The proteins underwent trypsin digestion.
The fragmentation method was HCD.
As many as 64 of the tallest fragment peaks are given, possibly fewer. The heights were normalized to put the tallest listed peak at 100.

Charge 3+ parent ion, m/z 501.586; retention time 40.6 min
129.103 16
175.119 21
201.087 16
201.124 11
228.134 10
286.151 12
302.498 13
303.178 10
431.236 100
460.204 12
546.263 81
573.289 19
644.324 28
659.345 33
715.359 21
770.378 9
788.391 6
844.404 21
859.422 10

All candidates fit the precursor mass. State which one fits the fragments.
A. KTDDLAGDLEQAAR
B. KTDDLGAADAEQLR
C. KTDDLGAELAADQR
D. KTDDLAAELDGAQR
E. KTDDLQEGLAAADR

Option D. Matched b and y ions by option: 5 for A, 3 for B, 4 for C, 12 for D and 3 for E.

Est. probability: 0.99
Peaks accounted for: {"175.119": "y1+", "303.178": "y2+", "431.236": "y4+", "546.263": "y5+", "659.345": "y6+", "788.391": "y7+", "859.422": "y8+", "460.204": "b4+", "573.289": "b5+", "644.324": "b6+", "715.359": "b7+", "844.404": "b8+", "286.151": "y2-NH3+", "770.378": "y7-H2O+", "201.087": "internal AE"}